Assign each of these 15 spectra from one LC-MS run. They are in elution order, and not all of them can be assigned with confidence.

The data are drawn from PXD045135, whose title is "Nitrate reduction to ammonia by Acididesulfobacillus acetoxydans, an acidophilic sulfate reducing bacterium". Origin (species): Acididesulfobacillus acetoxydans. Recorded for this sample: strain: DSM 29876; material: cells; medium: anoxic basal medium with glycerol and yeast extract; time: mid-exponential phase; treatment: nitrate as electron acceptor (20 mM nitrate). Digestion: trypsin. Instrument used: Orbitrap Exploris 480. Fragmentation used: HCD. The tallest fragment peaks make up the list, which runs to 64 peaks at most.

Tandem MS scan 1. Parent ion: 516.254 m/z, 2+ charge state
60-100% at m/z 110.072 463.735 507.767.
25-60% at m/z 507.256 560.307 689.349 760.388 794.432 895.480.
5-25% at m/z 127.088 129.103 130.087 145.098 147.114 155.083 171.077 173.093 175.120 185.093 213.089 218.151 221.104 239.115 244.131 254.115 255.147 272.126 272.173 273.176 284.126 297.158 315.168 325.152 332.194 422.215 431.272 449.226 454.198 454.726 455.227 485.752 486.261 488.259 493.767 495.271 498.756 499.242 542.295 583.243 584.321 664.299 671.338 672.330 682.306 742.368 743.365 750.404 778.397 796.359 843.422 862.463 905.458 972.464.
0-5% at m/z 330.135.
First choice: STT[Dehydrated]AEEVNAK
Confidence: low, 60%
Lower-ranked matches: ST[Dehydrated]TAEEVNAK, very low, 20%; S[Dehydrated]TTAEEVNAK, very low, 10%
The site of the modification is ambiguous.
Measured neutral mass: 1030.493 Da
Annotated peaks for the leading candidate: {"y9-18^2": 463.74, "y6": 689.35, "y7": 760.39, "y5": 560.31, "p-18^2": 507.26, "y1-18": 129.10, "y1": 147.11, "y3": 332.19, "y8^2": 422.22, "y2": 218.15, "y6-18": 671.34, "T[Dehydrated]A internal": 155.08, "b2-18": 171.08, "b4-18": 325.15, "a3": 244.13, "TT[Dehydrated] internal": 185.09, "y1-17": 130.09, "b3": 272.13, "b3-18": 254.12, "b7-18": 682.31, "b6-18": 583.24, "y5-18": 542.30, "y3-17": 315.17, "y7-17": 743.37, "T[Dehydrated]A-28 internal": 127.09, "b5-18": 454.20, "T[Dehydrated]AE internal": 284.13, "y8": 843.42, "y6-17": 672.33}

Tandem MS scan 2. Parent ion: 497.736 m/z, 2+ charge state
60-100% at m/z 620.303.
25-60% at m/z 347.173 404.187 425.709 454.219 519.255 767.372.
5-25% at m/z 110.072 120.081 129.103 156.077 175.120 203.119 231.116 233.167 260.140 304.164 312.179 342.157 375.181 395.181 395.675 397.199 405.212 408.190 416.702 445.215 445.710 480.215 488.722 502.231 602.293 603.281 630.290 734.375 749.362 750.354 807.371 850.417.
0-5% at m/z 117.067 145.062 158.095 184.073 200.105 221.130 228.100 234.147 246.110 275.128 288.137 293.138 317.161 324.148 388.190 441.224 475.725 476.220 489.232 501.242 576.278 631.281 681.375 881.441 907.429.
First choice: SGT[Dehydrated]FTNTER
Confidence: moderate, 70%
Lower-ranked matches: SGTFT[Dehydrated]NTER, very low, 10%; something unlisted, very low, 20%
The site of the modification is ambiguous.
Measured neutral mass: 993.457 Da
Annotated peaks for the leading candidate: {"y5": 620.30, "y7^2": 425.71, "y8^2": 454.22, "y4": 519.26, "y6": 767.37, "immonium F": 120.08, "y1": 175.12, "y6-18": 749.36, "T[Dehydrated]F-28 internal": 203.12, "y3": 405.21, "y6-18^2": 375.18, "y5-18": 602.29, "y5-17": 603.28, "y8-18^2": 445.22, "y6-17": 750.35, "y4-17": 502.23, "y8-17^2": 445.71, "y7-18^2": 416.70, "T[Dehydrated]F internal": 231.12, "y2": 304.16, "y7": 850.42, "b2": 145.06, "GT[Dehydrated]F internal": 288.14, "b3": 228.10, "y8": 907.43, "b5": 476.22, "y3-17": 388.19, "y1-17": 158.10, "a2": 117.07, "y4-18": 501.24, "a3": 200.11}

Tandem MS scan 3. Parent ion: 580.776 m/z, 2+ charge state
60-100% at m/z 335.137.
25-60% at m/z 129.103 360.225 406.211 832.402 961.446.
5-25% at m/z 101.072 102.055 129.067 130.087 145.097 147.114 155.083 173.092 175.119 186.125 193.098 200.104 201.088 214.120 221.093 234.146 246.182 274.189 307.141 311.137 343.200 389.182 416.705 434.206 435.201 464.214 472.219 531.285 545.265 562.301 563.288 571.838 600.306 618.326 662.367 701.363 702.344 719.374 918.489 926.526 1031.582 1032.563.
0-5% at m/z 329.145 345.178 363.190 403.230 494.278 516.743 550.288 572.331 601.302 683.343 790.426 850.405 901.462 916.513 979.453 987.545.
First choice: AGAEMT[Dehydrated]SQEVR
Confidence: very low, 35%
Lower-ranked matches: AGAE[Dehydrated]MTSQEVR, very low, 30%; something unlisted, very low, 35%
The site of the modification is ambiguous.
Measured neutral mass: 1159.537 Da
Annotated peaks for the leading candidate: {"y7": 832.40, "y8": 961.45, "b2": 129.07, "y5": 618.33, "b3": 200.10, "y1": 175.12, "y6": 701.36, "y2": 274.19, "a2": 101.07, "y7^2": 416.71, "y4": 531.29, "immonium E": 102.06, "y5-18": 600.31, "b4-18": 311.14, "y8-18^2": 472.22, "b4": 329.15, "y3": 403.23, "y9^2": 516.74, "y5-17": 601.30, "y6-18": 683.34}

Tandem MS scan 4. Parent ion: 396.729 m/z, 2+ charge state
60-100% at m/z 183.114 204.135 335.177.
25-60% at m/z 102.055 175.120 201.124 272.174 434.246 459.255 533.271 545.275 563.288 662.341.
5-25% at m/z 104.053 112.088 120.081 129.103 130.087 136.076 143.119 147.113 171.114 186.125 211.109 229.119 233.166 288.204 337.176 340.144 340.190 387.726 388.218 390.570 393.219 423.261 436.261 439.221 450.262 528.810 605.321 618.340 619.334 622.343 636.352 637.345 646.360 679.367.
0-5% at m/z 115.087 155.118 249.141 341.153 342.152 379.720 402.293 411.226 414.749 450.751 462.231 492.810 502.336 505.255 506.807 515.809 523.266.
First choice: LGGSFRR
Confidence: high, 90%
Measured neutral mass: 791.443 Da | Termini: one end was not made by the enzyme | Residues the ladder does not order: G3-R6
Annotated peaks: {"y6-17": 662.34, "y1": 175.12, "immonium F": 120.08, "y6": 679.37, "y5-17": 605.32, "immonium R-17": 112.09, "b2": 171.11, "b6": 618.34, "p-17^2": 388.22, "p-18^2": 387.73, "y6^2": 340.19, "y5": 622.34, "a2": 143.12}

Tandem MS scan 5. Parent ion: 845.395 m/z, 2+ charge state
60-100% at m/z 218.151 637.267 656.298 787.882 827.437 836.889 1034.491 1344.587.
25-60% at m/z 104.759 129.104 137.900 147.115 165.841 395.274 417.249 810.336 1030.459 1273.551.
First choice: DTARPN[Deamidated]STWNEAQAK
Confidence: very high, 99%
Measured neutral mass: 1688.775 Da | Residues the ladder does not order: T2-N6, S7-W9, N10-E11
Annotated peaks: {"b6": 656.30, "b12": 1344.59, "y9": 1034.49, "p-17^2": 836.89, "y2": 218.15, "y14^2": 787.88, "b11^2": 637.27, "b11": 1273.55, "y4": 417.25, "b9": 1030.46, "y1-18": 129.10, "y1": 147.12}

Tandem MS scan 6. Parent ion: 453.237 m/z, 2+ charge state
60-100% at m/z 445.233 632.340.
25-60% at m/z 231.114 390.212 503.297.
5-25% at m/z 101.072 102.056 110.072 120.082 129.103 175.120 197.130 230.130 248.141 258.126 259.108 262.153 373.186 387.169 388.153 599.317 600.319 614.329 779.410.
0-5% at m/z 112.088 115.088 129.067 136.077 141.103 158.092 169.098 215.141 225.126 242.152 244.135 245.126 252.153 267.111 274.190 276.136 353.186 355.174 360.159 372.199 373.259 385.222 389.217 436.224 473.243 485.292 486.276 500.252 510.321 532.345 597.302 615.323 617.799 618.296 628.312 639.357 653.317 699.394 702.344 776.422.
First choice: EHEHVVR
Confidence: high, 85%
Lower-ranked matches: something unlisted, very low, 15%
Measured neutral mass: 904.459 Da | Termini: one end was not made by the enzyme | Residues the ladder does not order: none
Annotated peaks: {"immonium H": 110.07, "a1": 102.06, "y1": 175.12, "y4": 510.32, "y2": 274.19, "y1-17": 158.09, "y3": 373.26, "y5": 639.36, "b2": 267.11, "immonium R-17": 112.09, "y6": 776.42}

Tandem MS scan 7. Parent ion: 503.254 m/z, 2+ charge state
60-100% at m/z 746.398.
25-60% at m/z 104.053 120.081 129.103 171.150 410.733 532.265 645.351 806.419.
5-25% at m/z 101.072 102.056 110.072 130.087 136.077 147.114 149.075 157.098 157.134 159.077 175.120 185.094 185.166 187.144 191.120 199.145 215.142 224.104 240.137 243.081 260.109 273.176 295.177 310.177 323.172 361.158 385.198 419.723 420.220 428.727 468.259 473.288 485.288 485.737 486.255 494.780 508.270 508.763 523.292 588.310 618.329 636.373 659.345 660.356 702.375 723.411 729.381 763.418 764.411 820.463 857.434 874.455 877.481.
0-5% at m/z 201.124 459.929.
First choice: MQTIFH[Oxidation]GR
Confidence: moderate, 75%
Lower-ranked matches: something unlisted, very low, 25%
Measured neutral mass: 1004.493 Da
Annotated peaks: {"y6": 746.40, "immonium M": 104.05, "y4": 532.27, "immonium F": 120.08, "y5": 645.35, "b2": 260.11, "y1": 175.12, "immonium H": 110.07, "y7-17": 857.43, "b2-17": 243.08, "y7-18^2": 428.73, "immonium Q": 101.07, "y7": 874.46, "y3": 385.20, "b3": 361.16, "y6-17": 729.38}

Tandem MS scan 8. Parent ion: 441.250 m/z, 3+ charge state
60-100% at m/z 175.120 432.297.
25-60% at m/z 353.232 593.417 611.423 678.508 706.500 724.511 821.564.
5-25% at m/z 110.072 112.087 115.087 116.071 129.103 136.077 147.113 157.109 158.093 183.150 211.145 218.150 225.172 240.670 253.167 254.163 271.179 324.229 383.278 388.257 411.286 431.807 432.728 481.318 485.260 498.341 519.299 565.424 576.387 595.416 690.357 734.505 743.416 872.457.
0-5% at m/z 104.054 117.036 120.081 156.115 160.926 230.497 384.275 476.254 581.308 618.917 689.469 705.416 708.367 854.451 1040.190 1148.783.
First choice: RPVPEE[Dehydrated]LMAVAK
Confidence: very low, 25%
Lower-ranked matches: RPVPE[Dehydrated]ELMAVAK, very low, 15%; something unlisted, low, 60%
The site of the modification is ambiguous.
Measured neutral mass: 1320.728 Da
Annotated peaks for the leading candidate: {"b3": 353.23, "y1-18": 129.10, "b2": 254.16, "y9^2": 485.26, "immonium R-17": 112.09, "b6": 690.36, "y5": 519.30, "y7": 743.42, "y8": 872.46, "y4": 388.26, "y1": 147.11, "y2": 218.15, "y9-18^2": 476.25, "immonium M": 104.05, "y8-18": 854.45}

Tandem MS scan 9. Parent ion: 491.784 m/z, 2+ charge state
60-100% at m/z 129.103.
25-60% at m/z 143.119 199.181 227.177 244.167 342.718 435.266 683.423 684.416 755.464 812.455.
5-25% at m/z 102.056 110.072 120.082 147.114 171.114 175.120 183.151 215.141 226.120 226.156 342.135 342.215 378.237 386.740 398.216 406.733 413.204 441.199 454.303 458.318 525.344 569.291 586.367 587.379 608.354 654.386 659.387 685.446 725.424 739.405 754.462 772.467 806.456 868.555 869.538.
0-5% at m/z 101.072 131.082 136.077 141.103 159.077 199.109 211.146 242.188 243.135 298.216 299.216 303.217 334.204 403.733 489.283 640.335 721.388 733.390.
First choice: GISAEAPLPK
Confidence: very high, 99%
Measured neutral mass: 981.553 Da | Termini: one end was not made by the enzyme | Residues the ladder does not order: G1-I2, P7-L8
Annotated peaks: {"y1-18": 129.10, "a2": 143.12, "y2": 244.17, "y8": 812.46, "b2": 171.11, "y8^2": 406.73, "b8": 739.41, "y6": 654.39, "y8-17^2": 398.22, "y1": 147.11, "y7": 725.42, "immonium E": 102.06, "y2-18": 226.16, "y5": 525.34, "y4": 454.30, "b8-18": 721.39}

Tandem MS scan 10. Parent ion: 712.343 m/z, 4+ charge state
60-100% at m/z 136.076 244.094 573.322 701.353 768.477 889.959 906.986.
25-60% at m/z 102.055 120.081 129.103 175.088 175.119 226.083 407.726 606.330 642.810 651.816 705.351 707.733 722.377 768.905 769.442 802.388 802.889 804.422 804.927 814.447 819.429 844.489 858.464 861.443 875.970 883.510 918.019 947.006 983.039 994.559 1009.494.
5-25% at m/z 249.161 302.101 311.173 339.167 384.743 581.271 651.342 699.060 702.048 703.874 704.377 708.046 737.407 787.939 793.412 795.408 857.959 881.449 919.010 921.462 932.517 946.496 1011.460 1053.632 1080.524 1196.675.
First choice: AGGRIPENPHDSAVW[Oxidation]YADTAAEFEVK
Confidence: low, 40%
Lower-ranked matches: something unlisted, low, 60%
Measured neutral mass: 2845.343 Da
Annotated peaks: {"immonium Y": 136.08, "b14^2": 701.35, "b13^2": 651.82, "b15^2 13C": 802.89, "b15^2": 802.39, "y1-18": 129.10, "y9": 1009.49, "y6": 722.38, "b13-18^2": 642.81, "y6-17": 705.35, "immonium E": 102.06, "immonium F": 120.08, "y5": 651.34, "y7": 793.41, "y10": 1080.52, "b8": 795.41}

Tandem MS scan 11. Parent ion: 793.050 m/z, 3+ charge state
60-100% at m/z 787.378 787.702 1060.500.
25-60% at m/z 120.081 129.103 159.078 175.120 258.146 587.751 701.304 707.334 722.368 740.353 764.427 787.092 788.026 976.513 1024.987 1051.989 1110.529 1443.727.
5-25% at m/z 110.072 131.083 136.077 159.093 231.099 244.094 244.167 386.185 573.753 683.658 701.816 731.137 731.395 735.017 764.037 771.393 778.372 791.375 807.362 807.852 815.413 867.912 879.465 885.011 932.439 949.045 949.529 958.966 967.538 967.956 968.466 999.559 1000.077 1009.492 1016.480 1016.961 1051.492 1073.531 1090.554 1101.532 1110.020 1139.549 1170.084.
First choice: SAVANAEHNLELNPDELFVTR and a potassium ion in place of a proton (+37.956 Da), position not fixed by the fragments
Confidence: high, 90%
Measured neutral mass: 2376.128 Da
Annotated peaks: {"p-17^3": 787.38, "y18^2": 1060.50, "y19^3": 740.35, "b11^2": 587.75, "immonium F": 120.08, "b13^2": 701.30, "y1": 175.12, "y8": 976.51, "y17^2": 1024.99, "y19^2 13C": 1110.53, "b3": 258.15, "y18^3": 707.33, "y6": 764.43, "b2": 159.08, "y18-17^2": 1051.99, "a2": 131.08, "b15^2": 807.36, "y20^3": 764.04, "y16^2 13C": 968.47, "immonium H": 110.07, "b19^2": 1051.49, "y15^2": 932.44, "y19^2": 1110.02, "y17-17^2": 1016.48, "y16^2": 967.96, "y13-18^2": 771.39, "y7": 879.47, "y16-18^2": 958.97, "y9-17": 1073.53, "y9": 1090.55, "y19-17^2": 1101.53}

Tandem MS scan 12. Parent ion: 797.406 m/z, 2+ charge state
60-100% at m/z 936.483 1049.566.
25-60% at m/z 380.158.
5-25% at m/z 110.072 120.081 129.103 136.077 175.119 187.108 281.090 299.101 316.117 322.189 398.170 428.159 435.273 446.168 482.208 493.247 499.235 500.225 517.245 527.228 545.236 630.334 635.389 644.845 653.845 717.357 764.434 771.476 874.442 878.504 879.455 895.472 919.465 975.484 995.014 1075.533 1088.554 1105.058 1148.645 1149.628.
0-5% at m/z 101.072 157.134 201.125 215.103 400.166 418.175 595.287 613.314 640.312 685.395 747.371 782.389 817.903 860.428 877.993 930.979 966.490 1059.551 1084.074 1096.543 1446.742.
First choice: FGN[Ammonia-loss]GSVLGDETVLFR
Confidence: moderate, 70%
Lower-ranked matches: something unlisted, very low, 30%
Measured neutral mass: 1592.797 Da
Annotated peaks: {"y8": 936.48, "y9": 1049.57, "immonium F": 120.08, "y1": 175.12, "SV internal": 187.11, "b6-18": 527.23, "b5-18": 428.16, "y6": 764.43, "y7": 879.46, "y10": 1148.65, "a6": 517.25, "y3": 435.27, "b6": 545.24, "y5": 635.39, "GN[Ammonia-loss]GS internal": 299.10, "y8-17": 919.47, "y2": 322.19, "b5": 446.17, "b7-18": 640.31, "TV internal": 201.13, "a5": 418.18, "y14": 1446.74}

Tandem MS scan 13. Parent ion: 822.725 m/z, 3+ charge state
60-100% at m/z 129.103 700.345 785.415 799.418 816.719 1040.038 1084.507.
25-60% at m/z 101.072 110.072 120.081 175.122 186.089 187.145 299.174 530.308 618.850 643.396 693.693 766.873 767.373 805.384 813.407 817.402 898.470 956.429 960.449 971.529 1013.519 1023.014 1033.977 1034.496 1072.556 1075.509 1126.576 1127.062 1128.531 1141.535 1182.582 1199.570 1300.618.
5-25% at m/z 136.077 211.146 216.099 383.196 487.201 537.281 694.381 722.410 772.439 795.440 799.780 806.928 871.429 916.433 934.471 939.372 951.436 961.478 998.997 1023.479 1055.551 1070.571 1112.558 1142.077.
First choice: QGITFTNGDPLTADDVVYTFNR with a sodium ion in place of a proton (+21.982 Da) (unlocalised)
Confidence: high, 90%
Measured neutral mass: 2465.153 Da
Annotated peaks: {"y5": 700.35, "p-18^3": 816.72, "y6": 799.42, "y19^2": 1084.51, "y17^2": 960.45, "y10": 1199.57, "y18^2": 1033.98, "immonium F": 120.08, "b3": 299.17, "b9": 956.43, "y11": 1300.62, "b2": 186.09, "y7": 898.47, "y9": 1128.53, "y8": 1013.52, "y19-18^2": 1075.51, "a1": 101.07, "y1": 175.12, "y17-18^2": 951.44, "y4": 537.28, "immonium Y": 136.08, "b9-17": 939.37, "b4-17": 383.20}

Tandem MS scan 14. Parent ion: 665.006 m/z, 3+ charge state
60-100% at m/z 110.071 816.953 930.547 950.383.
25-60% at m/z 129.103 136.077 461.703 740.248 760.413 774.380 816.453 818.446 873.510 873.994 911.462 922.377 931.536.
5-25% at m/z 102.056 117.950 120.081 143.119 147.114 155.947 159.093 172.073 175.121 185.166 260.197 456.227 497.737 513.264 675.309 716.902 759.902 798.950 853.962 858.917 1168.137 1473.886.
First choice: GNDATDSGPIIGGGSLWILK and a sodium ion in place of a proton (+21.982 Da), position not fixed by the fragments
Confidence: low, 40%
Lower-ranked matches: something unlisted, low, 60%
Measured neutral mass: 1991.996 Da
Annotated peaks: {"y9": 930.55, "b10": 950.38, "y8": 873.51, "y1-18": 129.10, "y16^2": 818.45, "b8": 740.25, "y18^2": 911.46, "y17^2": 853.96, "b2": 172.07, "immonium W": 159.09, "y2": 260.20, "y1": 147.11}

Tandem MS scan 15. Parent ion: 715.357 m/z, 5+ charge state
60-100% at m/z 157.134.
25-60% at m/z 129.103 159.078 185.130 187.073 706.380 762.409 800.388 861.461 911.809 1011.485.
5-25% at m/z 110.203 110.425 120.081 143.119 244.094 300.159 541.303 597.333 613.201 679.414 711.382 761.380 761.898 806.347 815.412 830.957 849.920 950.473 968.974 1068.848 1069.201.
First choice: AIDAGLGEDFIDKIADETVGTTAEQIVPFLEEK and a potassium ion in place of a proton (+37.956 Da), position not fixed by the fragments
Confidence: low, 40%
Lower-ranked matches: something unlisted, low, 60%
Measured neutral mass: 3571.749 Da
Annotated peaks: {"a2": 157.13, "y6": 762.41, "y27^3": 1011.49, "y14^2": 800.39, "y7": 861.46, "b2": 185.13, "y1-18": 129.10, "DA internal": 187.07, "GT internal": 159.08, "DAG internal": 244.09, "b3": 300.16, "y15^2": 849.92, "b6": 541.30, "immonium F": 120.08}